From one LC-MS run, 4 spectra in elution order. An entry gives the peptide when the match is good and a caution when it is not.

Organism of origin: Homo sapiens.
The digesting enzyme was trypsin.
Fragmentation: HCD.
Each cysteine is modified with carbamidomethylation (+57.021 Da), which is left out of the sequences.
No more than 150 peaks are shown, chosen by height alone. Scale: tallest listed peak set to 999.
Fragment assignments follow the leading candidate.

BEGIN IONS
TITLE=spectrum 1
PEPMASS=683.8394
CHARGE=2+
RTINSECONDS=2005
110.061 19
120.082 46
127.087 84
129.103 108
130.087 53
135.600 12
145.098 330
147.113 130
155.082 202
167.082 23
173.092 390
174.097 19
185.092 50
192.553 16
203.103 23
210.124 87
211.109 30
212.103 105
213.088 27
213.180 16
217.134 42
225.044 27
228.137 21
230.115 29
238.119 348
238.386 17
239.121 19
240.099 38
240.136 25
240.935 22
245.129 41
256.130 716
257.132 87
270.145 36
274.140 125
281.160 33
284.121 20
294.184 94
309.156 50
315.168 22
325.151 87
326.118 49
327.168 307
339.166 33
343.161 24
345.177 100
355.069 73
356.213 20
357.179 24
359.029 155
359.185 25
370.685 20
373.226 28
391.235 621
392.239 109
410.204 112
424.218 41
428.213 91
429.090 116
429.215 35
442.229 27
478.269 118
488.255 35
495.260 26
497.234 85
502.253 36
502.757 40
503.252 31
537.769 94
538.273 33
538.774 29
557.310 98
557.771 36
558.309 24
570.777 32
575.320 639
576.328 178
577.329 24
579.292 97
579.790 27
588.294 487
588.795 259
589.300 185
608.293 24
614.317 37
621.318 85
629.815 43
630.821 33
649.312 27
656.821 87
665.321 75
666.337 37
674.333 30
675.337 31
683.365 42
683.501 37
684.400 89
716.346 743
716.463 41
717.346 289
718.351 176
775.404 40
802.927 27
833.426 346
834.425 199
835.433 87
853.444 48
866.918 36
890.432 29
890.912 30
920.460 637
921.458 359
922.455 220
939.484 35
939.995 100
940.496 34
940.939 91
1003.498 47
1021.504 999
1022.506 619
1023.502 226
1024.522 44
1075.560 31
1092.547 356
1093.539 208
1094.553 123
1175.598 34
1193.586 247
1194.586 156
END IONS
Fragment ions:
147.113	y1
294.184	y2
391.235	y3
478.269	y4
575.320	y5
173.092	b2
274.140	b3
345.177	b4
129.103	y1-18
130.087	y1-17
373.226	y3-18
557.310	y5-18
155.082	b2-18
256.130	b3-18
327.168	b4-18
428.213	b5-18
614.317	b7-18
145.098	a2
429.215	internal-PSPF
120.082	F immonium
174.097	b2 13C
257.132	b3-18 13C
392.239	y3 13C
558.309	y5-18 13C
576.328	y5 13C
577.329	y5 13C2
Potential peptides: {"ATTATSVCPSPFK": 0.99}
Modified residues: only the fixed ones
Calculated monoisotopic mass: 1365.6599 Da
Precursor mass error: +3.2 ppm
Bond coverage: 8 of 12

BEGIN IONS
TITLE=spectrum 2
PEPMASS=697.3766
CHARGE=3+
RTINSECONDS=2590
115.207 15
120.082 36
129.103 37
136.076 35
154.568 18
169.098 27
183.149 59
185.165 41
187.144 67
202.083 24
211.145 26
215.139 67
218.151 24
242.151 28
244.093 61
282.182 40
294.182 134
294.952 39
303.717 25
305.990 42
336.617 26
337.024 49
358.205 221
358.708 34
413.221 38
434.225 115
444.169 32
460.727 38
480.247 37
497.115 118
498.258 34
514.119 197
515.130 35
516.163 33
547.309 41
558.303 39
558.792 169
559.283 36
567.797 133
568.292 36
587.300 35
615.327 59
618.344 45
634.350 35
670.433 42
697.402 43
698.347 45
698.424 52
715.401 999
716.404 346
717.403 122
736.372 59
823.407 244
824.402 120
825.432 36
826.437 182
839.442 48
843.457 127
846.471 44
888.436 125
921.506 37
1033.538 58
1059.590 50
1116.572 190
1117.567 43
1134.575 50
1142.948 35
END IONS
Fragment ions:
218.151	y2
434.225	y4
547.309	y5
618.344	y6
715.401	y7
358.205	y7^2
843.457	y8
244.093	b2
736.372	b6
823.407	b7
460.727	b8^2
1033.538	b9
1134.575	b10
567.797	b10^2
129.103	y1-18
826.437	y8-17
413.221	y8-18^2
1116.572	b10-18
558.792	b10-18^2
559.283	b10-17^2
615.327	b11-18^2
169.098	internal-PA
183.149	internal-PI-28
187.144	internal-IT-28
211.145	internal-PI
215.139	internal-IT
242.151	internal-LQ
282.182	internal-PAL
498.258	internal-PALSE
358.708	y7^2 13C
716.404	y7 13C
717.403	y7 13C2
1117.567	b10-18 13C
Potential peptides: {"N(+0.98)QEIHLSPITLQPALSEAK": 0.80, "NQ(+0.98)EIHLSPITLQPALSEAK": 0.20}

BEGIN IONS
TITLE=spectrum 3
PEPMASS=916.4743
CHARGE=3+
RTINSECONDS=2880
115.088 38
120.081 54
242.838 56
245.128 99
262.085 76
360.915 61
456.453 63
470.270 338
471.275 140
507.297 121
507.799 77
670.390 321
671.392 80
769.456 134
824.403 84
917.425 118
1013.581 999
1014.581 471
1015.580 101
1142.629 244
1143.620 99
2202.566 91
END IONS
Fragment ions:
470.270	y4
670.390	y6
769.456	y7
1013.581	y9
507.297	y9^2
1142.629	y10
245.128	internal-PF
120.081	F immonium
471.275	y4 13C
507.799	y9^2 13C
671.392	y6 13C
1014.581	y9 13C
1015.580	y9 13C2
Potential peptides: {"GSNVSLTLDM(+15.99)SSLGNIEPFVSIPTPR": 0.60, "something unlisted": 0.40}

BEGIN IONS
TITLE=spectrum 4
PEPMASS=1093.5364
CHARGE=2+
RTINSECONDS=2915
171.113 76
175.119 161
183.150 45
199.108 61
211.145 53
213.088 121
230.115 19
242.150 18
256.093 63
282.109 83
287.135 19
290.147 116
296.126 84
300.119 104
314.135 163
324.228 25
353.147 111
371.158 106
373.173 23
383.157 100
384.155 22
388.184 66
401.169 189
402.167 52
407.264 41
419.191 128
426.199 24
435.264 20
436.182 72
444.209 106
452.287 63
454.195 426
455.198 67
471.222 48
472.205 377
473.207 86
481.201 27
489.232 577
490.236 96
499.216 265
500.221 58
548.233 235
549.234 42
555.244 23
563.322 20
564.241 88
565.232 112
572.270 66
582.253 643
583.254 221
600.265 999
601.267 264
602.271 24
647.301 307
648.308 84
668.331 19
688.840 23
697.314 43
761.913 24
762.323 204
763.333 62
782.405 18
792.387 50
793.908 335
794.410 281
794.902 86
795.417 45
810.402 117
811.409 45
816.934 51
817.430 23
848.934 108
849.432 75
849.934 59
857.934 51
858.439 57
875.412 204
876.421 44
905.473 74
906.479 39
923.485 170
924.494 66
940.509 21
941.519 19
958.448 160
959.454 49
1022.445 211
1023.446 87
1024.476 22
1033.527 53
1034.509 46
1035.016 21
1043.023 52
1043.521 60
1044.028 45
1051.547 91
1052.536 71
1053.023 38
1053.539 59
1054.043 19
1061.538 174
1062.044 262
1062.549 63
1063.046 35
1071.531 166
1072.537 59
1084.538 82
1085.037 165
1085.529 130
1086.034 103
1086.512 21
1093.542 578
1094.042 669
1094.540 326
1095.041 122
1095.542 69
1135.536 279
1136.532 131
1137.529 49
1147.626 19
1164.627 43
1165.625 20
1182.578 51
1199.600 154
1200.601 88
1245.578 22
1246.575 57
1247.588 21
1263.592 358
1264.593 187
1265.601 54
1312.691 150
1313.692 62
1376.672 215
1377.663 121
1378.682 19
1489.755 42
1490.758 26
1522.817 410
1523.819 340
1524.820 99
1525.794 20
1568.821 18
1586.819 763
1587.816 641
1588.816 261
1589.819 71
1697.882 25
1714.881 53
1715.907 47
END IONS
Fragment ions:
175.119	y1
290.147	y2
419.191	y3
548.233	y4
647.301	y5
762.323	y6
875.412	y7
1022.445	y8
1135.536	y9
1263.592	y10
1376.672	y11
688.840	y11^2
1489.755	y12
1586.819	y13
793.908	y13^2
1714.881	y14
857.934	y14^2
1043.023	y18^2
199.108	b2
314.135	b3
401.169	b4
472.205	b5
600.265	b6
697.314	b7
810.402	b8
923.485	b9
1051.547	b10
1164.627	b11
402.167	y3-17
958.448	y8-64
1071.531	y9-64
1199.600	y10-64
1245.578	y10-18
1246.575	y10-17
1522.817	y13-64
1568.821	y13-18
761.913	y13-64^2
848.934	y14-18^2
296.126	b3-18
383.157	b4-18
454.195	b5-18
582.253	b6-18
792.387	b8-18
905.473	b9-18
1033.527	b10-18
1034.509	b10-17
171.113	a2
373.173	a4
444.209	a5
572.270	a6
782.405	a8
1061.538	precursor-64^2
1084.538	precursor-18^2
1085.037	precursor-17^2
1093.542	precursor^2
183.150	internal-PL-28
211.145	internal-PL
213.088	internal-PD
242.150	internal-LQ
282.109	internal-PDS-18
287.135	internal-SAQ
300.119	internal-PDS
324.228	internal-PLL
371.158	internal-PDSA
452.287	internal-QPLL
499.216	internal-PDSAQ
455.198	b5-18 13C
473.207	b5 13C
500.221	internal-PDSAQ 13C
549.234	y4 13C
583.254	b6-18 13C
601.267	b6 13C
602.271	b6 13C2
648.308	y5 13C
763.333	y6 13C
794.410	y13^2 13C
811.409	b8 13C
849.432	y14-18^2 13C
849.934	y14-18^2 13C2
858.439	y14^2 13C
876.421	y7 13C
906.479	b9-18 13C
924.494	b9 13C
959.454	y8-64 13C
1023.446	y8 13C
1043.521	y18^2 13C
1044.028	y18^2 13C2
1062.044	precursor-64^2 13C
1062.549	precursor-64^2 13C2
1063.046	precursor-64^2 13C3
1072.537	y9-64 13C
1094.042	precursor^2 13C
1094.540	precursor^2 13C2
1095.041	precursor^2 13C3
1136.532	y9 13C
1137.529	y9 13C2
1165.625	b11 13C
1200.601	y10-64 13C
1247.588	y10-17 13C
1264.593	y10 13C
1265.601	y10 13C2
1377.663	y11 13C
1490.758	y12 13C
1523.819	y13-64 13C
1524.820	y13-64 13C2
1587.816	y13 13C
1588.816	y13 13C2
1589.819	y13 13C3
Potential peptides: {"TPDSAQPLLQLM(+15.99)LDVEEDR": 0.99}
Modified residues: oxidation on M12
Calculated monoisotopic mass: 2185.0573 Da
Precursor mass error: +0.4 ppm
Bond coverage: 18 of 18